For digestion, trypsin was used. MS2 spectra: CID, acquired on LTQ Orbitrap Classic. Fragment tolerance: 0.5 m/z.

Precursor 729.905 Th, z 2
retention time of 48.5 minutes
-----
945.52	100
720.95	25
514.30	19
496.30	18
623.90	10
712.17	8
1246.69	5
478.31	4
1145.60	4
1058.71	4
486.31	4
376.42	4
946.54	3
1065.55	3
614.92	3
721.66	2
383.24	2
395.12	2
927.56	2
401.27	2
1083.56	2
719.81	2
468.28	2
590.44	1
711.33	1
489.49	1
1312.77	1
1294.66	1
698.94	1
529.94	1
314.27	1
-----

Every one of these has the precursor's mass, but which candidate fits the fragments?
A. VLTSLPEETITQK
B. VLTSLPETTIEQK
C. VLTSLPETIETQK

A fits best. The b and y ions that match come to 15 for A, 11 for B and 13 for C.

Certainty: near certain, 99%
Assigned peaks: 314.27 b3, 376.42 y3, 383.24 b4-H2O, 401.27 b4, 486.31 a5, 496.30 b5-H2O, 514.30 b5, 590.44 y5, 614.92 y11-H2O++, 623.90 y11++, 720.95 precursor-H2O++, 927.56 y8-H2O, 945.52 y8, 946.54 y8 isotope, 1058.71 y9, 1065.55 b10-H2O, 1083.56 b10, 1145.60 y10, 1246.69 y11, 1312.77 b12